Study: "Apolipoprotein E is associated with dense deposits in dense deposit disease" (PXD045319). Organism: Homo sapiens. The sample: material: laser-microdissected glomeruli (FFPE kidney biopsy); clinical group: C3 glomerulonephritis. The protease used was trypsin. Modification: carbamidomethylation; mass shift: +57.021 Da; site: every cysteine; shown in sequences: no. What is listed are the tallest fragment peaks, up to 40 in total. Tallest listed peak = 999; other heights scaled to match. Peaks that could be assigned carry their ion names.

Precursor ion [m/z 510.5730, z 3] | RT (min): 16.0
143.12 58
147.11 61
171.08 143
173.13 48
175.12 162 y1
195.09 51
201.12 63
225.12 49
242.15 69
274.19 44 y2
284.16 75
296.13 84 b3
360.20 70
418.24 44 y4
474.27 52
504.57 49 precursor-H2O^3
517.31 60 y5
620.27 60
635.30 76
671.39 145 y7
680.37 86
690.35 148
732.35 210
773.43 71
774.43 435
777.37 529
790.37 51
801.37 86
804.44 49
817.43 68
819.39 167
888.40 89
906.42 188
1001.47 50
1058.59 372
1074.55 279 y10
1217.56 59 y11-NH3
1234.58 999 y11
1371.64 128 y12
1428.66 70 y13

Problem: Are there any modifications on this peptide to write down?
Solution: No, none to report.

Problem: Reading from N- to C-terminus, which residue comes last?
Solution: R, that is, arginine.

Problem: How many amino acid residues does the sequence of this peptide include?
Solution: Residue count: 14.

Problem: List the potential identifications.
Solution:
1. TGHCSCRPGVSGVR | confident

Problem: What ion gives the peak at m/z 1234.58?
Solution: The signal at m/z 1234.58 is annotated y11: the last 11 residues (CSCRPGVSGVR), charge 1+.

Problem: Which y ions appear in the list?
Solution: y1, y2, y4, y5, y7, y10, y11, y12 and y13.